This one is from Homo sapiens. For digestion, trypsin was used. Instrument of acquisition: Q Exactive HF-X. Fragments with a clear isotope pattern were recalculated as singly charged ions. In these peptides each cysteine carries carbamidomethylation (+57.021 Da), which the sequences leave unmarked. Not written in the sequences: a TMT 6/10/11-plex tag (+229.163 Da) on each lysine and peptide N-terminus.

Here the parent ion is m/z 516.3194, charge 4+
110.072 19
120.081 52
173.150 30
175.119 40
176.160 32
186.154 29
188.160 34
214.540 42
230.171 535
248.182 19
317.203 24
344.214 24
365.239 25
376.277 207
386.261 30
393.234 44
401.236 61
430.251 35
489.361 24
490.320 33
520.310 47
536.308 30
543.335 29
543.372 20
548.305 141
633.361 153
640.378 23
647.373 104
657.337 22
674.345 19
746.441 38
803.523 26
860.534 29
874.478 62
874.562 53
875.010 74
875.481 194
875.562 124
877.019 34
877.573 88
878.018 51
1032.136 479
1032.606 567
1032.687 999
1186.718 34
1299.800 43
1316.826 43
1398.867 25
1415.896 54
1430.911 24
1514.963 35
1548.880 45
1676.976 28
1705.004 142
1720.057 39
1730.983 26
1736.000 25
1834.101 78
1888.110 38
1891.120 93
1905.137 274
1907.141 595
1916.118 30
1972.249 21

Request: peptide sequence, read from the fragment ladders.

For the precursor at m/z 516.3194 in charge state 4+, the neutral mass is 2061.248 Da.

y ions: C-terminus first, starting mass water plus a proton (19.018):
y1 376.277: +357.259 = K(+229.16)
y2 536.308: +160.031 = C(+57.02)
y3 633.361: +97.053 = P
y? 1316.826: +683.465 = a gap (residues unknown)
y? 1415.896: +99.070 = V
y? 1514.963: +99.067 = V
End of the y ladder to MH+: 547.29 = a gap (residues unknown)

b ladder (N-terminus first), start = proton (1.007):
b1 344.214: +343.207 = N with the terminal +229.16
b2 401.236: +57.022 = G
b3 548.305: +147.069 = F
b4 647.373: +99.068 = V
b5 746.441: +99.068 = V

Together the steps give NGFVV{683.465}PCK, with each open stretch written as its mass.

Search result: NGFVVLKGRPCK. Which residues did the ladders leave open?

683.465 = LK[TMT6plex]GR (calculated 683.465)
The peptide's calculated mass is 2061.249 Da.

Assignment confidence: 0.99
Fragment annotation:
ion	m/z
F immonium	120.08
intact tag	230.17
b1	344.21
y1	376.28
b2	401.24
a3	520.31
y2	536.31
b3	548.31
y3	633.36
b4	647.37
b5	746.44
y6-NH3	1186.72
y7-NH3	1299.80
y7	1316.83
y8-NH3	1398.87
y8	1415.90
y9	1514.96